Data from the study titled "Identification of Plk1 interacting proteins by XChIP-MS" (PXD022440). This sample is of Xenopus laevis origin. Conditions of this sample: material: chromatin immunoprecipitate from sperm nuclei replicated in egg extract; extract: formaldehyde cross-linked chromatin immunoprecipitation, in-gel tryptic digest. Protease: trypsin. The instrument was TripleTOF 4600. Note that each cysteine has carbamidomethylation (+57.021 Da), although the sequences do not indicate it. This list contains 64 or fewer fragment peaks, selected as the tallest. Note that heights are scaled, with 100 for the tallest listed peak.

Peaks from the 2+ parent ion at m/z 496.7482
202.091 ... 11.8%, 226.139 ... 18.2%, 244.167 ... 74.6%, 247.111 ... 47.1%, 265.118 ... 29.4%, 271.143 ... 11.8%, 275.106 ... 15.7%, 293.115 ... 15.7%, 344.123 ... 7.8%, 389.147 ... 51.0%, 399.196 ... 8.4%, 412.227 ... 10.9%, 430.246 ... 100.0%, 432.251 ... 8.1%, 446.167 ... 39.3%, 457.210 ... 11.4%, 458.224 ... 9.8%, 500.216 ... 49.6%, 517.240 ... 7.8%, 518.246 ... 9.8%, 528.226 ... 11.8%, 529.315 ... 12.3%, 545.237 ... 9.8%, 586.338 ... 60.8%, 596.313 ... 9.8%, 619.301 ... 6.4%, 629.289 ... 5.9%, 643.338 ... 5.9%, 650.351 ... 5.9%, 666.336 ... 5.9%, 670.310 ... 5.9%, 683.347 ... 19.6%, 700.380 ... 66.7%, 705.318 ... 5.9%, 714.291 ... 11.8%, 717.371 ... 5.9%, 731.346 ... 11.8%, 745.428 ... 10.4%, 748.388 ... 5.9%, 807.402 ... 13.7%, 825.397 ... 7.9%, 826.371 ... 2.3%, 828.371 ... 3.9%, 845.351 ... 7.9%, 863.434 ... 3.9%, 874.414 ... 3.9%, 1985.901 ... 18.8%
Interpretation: EYNGVWPK (99%)
Modified residues: none | Elemental formula: C47H65N11O13 | Mass error: +5.6 ppm | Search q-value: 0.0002 | Order not shown by the fragments: E1-Y2, P7-K8
Fragment matches:
202.091 ... 11.8% "unknown", 226.139 ... 18.2% "unknown", 244.167 ... 74.6% "y2", 247.111 ... 47.1% "unknown", 265.118 ... 29.4% "a2", 271.143 ... 11.8% "internal-NGV", 275.106 ... 15.7% "b2-H2O", 293.115 ... 15.7% "b2", 344.123 ... 7.8% "unknown", 389.147 ... 51.0% "b3-H2O", 399.196 ... 8.4% "unknown", 412.227 ... 10.9% "unknown", 430.246 ... 100.0% "y3", 432.251 ... 8.1% "unknown", 446.167 ... 39.3% "b4-H2O", 457.210 ... 11.4% "unknown", 458.224 ... 9.8% "unknown", 500.216 ... 49.6% "unknown", 517.240 ... 7.8% "unknown", 518.246 ... 9.8% "unknown", 528.226 ... 11.8% "unknown", 529.315 ... 12.3% "y4", 545.237 ... 9.8% "b5-H2O", 586.338 ... 60.8% "y5", 596.313 ... 9.8% "unknown", 619.301 ... 6.4% "unknown", 629.289 ... 5.9% "unknown", 643.338 ... 5.9% "unknown", 650.351 ... 5.9% "unknown", 666.336 ... 5.9% "unknown", 670.310 ... 5.9% "unknown", 683.347 ... 19.6% "y6-NH3", 700.380 ... 66.7% "y6", 705.318 ... 5.9% "unknown", 714.291 ... 11.8% "unknown", 717.371 ... 5.9% "unknown", 731.346 ... 11.8% "unknown", 745.428 ... 10.4% "unknown", 748.388 ... 5.9% "unknown", 807.402 ... 13.7% "unknown", 825.397 ... 7.9% "unknown", 826.371 ... 2.3% "unknown", 828.371 ... 3.9% "b7-H2O", 845.351 ... 7.9% "unknown", 863.434 ... 3.9% "unknown", 874.414 ... 3.9% "unknown", 1985.901 ... 18.8% "unknown"